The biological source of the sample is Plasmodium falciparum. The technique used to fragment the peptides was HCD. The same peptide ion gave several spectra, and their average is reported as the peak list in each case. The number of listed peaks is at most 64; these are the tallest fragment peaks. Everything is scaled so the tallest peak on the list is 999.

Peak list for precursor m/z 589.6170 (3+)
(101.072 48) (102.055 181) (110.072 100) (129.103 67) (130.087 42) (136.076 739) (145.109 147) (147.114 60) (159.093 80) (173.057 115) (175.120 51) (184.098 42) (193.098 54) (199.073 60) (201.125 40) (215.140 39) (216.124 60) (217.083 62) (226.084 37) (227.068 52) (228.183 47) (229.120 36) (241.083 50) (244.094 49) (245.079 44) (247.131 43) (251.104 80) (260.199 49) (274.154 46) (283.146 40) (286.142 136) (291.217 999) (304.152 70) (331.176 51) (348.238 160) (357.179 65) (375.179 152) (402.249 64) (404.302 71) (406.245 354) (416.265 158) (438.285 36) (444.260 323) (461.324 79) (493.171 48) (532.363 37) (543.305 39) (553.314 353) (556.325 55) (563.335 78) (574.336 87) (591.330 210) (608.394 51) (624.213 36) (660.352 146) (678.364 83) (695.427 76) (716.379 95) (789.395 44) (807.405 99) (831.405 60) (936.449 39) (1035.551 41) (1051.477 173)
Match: (itraq4)-EGLFSEEDYFDK(itraq4)
Assignment confidence: 99%
PTMs: an iTRAQ 4-plex tag on the N-terminus and an iTRAQ 4-plex tag on K12 | Elemental formula: C75[13C]6H115N15[15N]2O27 | Calculated monoisotopic mass: 1765.8290 Da | Backbone bonds with an ion: 11 of 11 | Order taken from the database: none
Peak identities: 102.055 (E immonium) | 136.076 (Y immonium) | 145.109 (whole tag) | 199.073 (SE-H2O internal) | 217.083 (SE internal) | 227.068 (ED-H2O internal) | 245.079 (ED internal) | 274.154 (b1) | 291.217 (y1) | 331.176 (b2) | 406.245 (y2) | 416.265 (a3) | 444.260 (b3) | 553.314 (y3) | 563.335 (a4) | 591.330 (b4) | 660.352 (b5-H2O) | 678.364 (b5) | 716.379 (y4) | 789.395 (b6-H2O) | 807.405 (b6) | 831.405 (y5) | 936.449 (b7) | 1051.477 (b8)